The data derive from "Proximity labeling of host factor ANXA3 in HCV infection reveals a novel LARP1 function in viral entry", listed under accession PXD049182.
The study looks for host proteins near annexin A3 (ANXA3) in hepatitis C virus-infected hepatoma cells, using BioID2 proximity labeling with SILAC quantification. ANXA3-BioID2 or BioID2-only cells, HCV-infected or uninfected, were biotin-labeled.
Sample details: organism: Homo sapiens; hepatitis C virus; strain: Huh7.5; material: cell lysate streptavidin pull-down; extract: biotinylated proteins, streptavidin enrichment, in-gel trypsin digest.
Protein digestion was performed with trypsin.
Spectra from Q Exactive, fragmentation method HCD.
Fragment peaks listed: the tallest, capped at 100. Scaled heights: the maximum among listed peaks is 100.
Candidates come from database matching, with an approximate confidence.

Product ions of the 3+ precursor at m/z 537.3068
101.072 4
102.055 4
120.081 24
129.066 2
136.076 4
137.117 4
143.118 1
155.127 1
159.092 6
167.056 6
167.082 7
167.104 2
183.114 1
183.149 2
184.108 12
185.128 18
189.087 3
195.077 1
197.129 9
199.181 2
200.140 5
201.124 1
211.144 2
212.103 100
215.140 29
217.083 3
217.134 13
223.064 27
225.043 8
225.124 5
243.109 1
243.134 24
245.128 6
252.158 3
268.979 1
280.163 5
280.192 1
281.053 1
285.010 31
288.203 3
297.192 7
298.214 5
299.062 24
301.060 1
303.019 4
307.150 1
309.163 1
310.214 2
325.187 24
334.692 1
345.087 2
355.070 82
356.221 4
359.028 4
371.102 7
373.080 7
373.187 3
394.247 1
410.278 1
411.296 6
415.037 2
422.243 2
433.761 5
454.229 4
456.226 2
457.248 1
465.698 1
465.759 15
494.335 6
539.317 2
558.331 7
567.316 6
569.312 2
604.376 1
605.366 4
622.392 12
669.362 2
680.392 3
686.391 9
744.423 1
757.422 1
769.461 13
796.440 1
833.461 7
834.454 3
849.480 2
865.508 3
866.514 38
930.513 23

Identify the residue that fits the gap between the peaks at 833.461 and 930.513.
Delta = 97.052; match: proline (P) (residue mass 97.053).

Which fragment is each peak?
866.514 is y7-CH4SO | 215.140 is a2 | 243.134 is b2 | 120.081 is F immonium | 325.187 is internal IPN | 930.513 is y7 | 185.128 is y1 | 465.759 is y7++ | 769.461 is y6-CH4SO | 622.392 is y5-CH4SO | 686.391 is y5 | 558.331 is y4 | 833.461 is y6 | 567.316 is b5 | 411.296 is y3 | 494.335 is y4-CH4SO | 225.124 is b2-H2O | 433.761 is y7-CH4SO++ | 298.214 is y2 | 101.072 is Q immonium | 102.055 is a1 | 356.221 is b3 | 373.187 is internal PFQ | 680.392 is b6 | 669.362 is y5-NH3 | 422.243 is internal PNIP | 539.317 is a5 | 569.312 is internal PNIPF | 457.248 is y7-NH3++

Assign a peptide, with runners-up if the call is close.
ELIPNIPFQM[Oxidation]LLR[Label:13C(6)15N(4)] [99%]

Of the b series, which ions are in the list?
b2, b3, b5 and b6.

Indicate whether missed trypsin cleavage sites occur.
Missed cleavages: none.

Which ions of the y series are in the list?
y1, y2, y3, y4, y5, y6 and y7.

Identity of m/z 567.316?
The ion observed at m/z 567.316 is b5. It represents the first 5 residues (ELIPN), charge 1+.